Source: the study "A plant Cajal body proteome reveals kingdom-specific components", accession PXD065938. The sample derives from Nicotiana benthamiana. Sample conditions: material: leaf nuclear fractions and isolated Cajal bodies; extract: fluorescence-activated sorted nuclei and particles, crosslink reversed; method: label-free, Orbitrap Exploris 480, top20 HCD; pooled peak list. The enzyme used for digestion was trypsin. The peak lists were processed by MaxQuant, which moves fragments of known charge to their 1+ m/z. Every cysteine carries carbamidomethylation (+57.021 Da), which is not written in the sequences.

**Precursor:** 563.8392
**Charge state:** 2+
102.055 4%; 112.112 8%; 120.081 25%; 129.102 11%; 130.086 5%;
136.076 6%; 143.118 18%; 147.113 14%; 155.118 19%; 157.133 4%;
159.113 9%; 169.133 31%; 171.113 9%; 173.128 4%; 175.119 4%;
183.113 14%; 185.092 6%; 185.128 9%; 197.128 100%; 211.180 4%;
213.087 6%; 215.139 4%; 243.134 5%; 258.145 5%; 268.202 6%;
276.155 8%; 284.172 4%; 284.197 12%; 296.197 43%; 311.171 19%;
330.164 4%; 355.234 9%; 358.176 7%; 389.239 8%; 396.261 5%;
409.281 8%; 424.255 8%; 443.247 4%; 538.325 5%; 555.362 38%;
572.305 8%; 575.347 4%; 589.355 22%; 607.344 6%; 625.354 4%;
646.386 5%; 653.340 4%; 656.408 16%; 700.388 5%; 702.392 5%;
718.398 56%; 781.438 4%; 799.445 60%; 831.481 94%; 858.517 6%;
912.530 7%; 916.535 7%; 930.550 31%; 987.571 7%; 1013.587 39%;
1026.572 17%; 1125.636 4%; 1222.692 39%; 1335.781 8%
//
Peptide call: (+26)-IGVIESLLEK, fairly confident
Modifications: an acetaldehyde adduct on the N-terminus | Theoretical neutral mass: 1125.6645 Da
Annotation: 102.055 is imm. E, 112.112 is a1, 129.102 is y1-H2O, 130.086 is y1-NH3, 147.113 is y1, 169.133 is a2, 197.128 is b2, 215.139 is int. IE-CO, 243.134 is int. IE, 258.145 is y2-H2O, 268.202 is a3, 276.155 is y2, 296.197 is b3, 330.164 is int. IES, 389.239 is y3, 409.281 is b4, 443.247 is int. IESL, 538.325 is b5, 589.355 is y5, 607.344 is b6-H2O, 625.354 is b6, 700.388 is y6-H2O, 718.398 is y6, 831.481 is y7, 930.550 is y8, 987.571 is y9